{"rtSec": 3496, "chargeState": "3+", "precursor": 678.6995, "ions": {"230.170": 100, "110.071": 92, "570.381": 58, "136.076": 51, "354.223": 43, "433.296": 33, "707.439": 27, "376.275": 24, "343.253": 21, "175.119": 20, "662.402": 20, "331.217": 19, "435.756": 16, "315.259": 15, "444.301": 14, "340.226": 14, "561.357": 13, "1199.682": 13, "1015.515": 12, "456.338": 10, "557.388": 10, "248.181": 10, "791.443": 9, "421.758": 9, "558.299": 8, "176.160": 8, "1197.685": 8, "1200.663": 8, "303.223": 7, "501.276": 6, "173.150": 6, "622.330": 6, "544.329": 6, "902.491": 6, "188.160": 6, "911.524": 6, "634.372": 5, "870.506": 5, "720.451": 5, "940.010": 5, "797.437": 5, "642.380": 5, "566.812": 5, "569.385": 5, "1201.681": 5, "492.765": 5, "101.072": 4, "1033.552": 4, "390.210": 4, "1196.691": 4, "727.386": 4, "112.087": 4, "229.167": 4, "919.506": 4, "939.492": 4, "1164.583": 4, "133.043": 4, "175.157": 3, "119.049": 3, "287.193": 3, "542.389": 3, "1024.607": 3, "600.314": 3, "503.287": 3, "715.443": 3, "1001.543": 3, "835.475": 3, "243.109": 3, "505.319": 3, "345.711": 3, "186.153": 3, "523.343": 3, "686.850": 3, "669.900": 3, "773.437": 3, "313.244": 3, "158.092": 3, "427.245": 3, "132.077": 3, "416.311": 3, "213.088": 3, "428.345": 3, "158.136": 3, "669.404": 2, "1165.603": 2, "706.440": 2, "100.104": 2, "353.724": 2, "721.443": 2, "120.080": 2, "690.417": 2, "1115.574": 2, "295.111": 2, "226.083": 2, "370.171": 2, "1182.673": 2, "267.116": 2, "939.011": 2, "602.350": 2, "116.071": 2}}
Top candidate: (tmt)-LINHYMNQETQGK(tmt) 99%
PTMs: a TMT 6/10/11-plex tag on the N-terminus and a TMT 6/10/11-plex tag on K13 | Elemental formula: C83[13C]8H146N22[15N]2O26S | Share of listed intensity explained: 66% | Bonds covered: 12 of 12 | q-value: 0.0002 | Species: Bos taurus | Order not shown by the fragments: none
Peak labels:
101.072  Q immonium
110.071  H immonium
136.076  Y immonium
230.170  cleaved tag
243.109  internal NQ
267.116  internal YM-CO
295.111  internal YM
315.259  a1
343.253  b1
345.711  b4-NH3²⁺
354.223  b4²⁺
376.275  y1
427.245  b5-NH3²⁺
428.345  a2
433.296  y2
435.756  b5²⁺
456.338  b2
492.765  b6-NH3²⁺
501.276  b6²⁺
542.389  a3
544.329  y3-NH3
558.299  b7²⁺
561.357  y3
570.381  b3
622.330  b8²⁺
662.402  y4
686.850  b9²⁺
690.417  b4-NH3
707.439  b4
773.437  y5-H2O
791.443  y5
870.506  b5
902.491  y6-NH3
919.506  y6
1001.543  b6
1033.552  y7
1115.574  b7
1164.583  y8
Likely interfering peptide: (tmt)-TIIYGNSK(tmt) (2+), giving b2 444.301, b3 557.388, y4 634.372, b4 720.451, y5 797.437

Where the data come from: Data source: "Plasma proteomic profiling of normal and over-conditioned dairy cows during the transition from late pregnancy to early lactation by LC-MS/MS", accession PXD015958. The sample under study is from Bos taurus. The proteins were cleaved with trypsin. These spectra were measured on Q Exactive Plus.